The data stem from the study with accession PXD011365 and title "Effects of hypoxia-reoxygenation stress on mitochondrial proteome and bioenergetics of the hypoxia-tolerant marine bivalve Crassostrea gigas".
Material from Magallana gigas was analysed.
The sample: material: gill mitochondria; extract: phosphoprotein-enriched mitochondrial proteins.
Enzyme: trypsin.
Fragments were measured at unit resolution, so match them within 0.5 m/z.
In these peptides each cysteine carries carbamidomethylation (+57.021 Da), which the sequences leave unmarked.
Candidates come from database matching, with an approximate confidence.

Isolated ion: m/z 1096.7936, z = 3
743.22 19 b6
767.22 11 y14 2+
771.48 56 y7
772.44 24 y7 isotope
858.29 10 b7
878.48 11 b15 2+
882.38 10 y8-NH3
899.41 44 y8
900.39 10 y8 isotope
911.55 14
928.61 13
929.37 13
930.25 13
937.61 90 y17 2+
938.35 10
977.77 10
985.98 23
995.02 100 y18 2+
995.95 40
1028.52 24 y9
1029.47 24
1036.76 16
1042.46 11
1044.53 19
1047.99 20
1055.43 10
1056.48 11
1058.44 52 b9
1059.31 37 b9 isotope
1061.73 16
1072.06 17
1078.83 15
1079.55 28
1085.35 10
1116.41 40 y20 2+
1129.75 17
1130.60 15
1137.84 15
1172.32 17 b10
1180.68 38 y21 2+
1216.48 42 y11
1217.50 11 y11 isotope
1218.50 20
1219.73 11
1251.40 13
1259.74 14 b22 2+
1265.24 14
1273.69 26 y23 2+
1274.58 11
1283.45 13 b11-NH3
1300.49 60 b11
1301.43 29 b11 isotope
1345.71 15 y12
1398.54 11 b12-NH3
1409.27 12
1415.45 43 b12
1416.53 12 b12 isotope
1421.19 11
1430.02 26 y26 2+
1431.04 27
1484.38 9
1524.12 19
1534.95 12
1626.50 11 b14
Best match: EWNPSEDAENQDPNESTESTEQPTEEAPK (confidence 99%)
Monoisotopic mass: 3287.3498 Da; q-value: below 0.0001; Source protein: HABP4_PAI-RBP1 domain-containing protein (CGI_10028871, K1RAY9); Observed mass: 3287.359 Da; Stretches of unproven order: E1-N3, P4-E6, P13-N14, S16-T17, S19-T20, P23-K29